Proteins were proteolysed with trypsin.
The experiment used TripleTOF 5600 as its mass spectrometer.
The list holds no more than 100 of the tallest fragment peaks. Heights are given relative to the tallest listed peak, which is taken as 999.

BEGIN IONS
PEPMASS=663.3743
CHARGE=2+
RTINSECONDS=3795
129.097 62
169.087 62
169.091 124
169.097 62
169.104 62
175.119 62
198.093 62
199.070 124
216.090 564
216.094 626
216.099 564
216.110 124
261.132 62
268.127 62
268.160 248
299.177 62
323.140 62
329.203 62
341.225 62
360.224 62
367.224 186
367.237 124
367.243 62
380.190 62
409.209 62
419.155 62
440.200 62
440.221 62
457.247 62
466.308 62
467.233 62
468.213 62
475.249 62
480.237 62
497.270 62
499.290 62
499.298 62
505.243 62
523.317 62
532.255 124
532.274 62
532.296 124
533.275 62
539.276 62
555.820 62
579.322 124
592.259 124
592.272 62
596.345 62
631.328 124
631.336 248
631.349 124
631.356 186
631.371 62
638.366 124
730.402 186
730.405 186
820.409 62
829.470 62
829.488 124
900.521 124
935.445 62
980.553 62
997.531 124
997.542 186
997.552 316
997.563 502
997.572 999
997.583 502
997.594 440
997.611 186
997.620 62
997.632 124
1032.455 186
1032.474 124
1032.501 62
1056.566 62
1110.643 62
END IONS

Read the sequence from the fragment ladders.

The precursor ion (m/z 663.3743, charge 2+) has a neutral mass of 1324.734 Da.

From the C-terminus, the y series, with water plus one proton (19.018) as its origin:
y ion 360.224: +341.206 = a stretch that the mass alone does not identify
y ion 475.249: +115.025 = D
y ion 532.274: +57.025 = G
y ion 631.336: +99.062 = V
y ion 730.405: +99.069 = V
y ion 829.470: +99.065 = V
y ion 900.521: +71.051 = A
y ion 997.563: +97.042 = P
y ion 1110.643: +113.080 = L/I
From the end of the y ladder to the whole peptide (MH+): 215.10 = tentatively N + T, or Q + S, order unknown

The b ladder begins at 1.007 (a proton) and is read from the N-terminus:
b2 216.099: +215.092 = tentatively N + T, or Q + S, order unknown
b ion 497.270: +281.171 = a stretch that the mass alone does not identify
b ion 596.345: +99.075 = V

So far the sequence reads <gap 215.092>LPAVVVGD<gap 341.206>, with masses in place of the unread parts. L = Leu or Ile.

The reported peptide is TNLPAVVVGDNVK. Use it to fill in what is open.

TN weighs 215.091, for the gap of 215.092.
NVK weighs 341.206, for the gap of 341.206.
Whole peptide: calculated 1324.735 Da, measured 1324.734.

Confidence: firm
Peak assignments: [(199.07, "b2-NH3"), (216.10, "b2"), (360.22, "y3"), (409.21, "b4-NH3"), (457.25, "y4-H2O"), (475.25, "y4"), (480.24, "b5-NH3"), (497.27, "b5"), (499.29, "y10 2+"), (532.27, "y5"), (555.82, "y11 2+"), (579.32, "b6-NH3"), (596.35, "b6"), (631.34, "y6"), (730.41, "y7"), (829.47, "y8"), (900.52, "y9"), (980.55, "y10-NH3"), (997.56, "y10"), (1110.64, "y11")]